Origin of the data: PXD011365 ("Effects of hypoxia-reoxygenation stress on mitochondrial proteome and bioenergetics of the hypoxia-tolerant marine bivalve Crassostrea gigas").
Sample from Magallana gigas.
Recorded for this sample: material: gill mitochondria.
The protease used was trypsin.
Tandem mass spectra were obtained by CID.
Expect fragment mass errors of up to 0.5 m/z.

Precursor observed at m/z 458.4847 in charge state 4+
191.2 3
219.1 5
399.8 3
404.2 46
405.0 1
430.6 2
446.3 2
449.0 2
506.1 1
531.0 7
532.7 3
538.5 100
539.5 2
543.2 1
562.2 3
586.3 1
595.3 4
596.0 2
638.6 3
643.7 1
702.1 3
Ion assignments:
- 531.0: y_8^2
- 595.3: y_9^2 +E
- 702.1: y_11^2 +NV
- 538.5: y_13^3 +PI
- 562.2: y_14^3 +A
- 219.1: b_2 +FA
- 191.2: a_2
Hits: {"FAPINVENSEENRRR": "very high, 99%"}
Formula: C76H123N27O26
Theoretical neutral mass: 1829.9133 Da
Share of listed intensity explained: 64%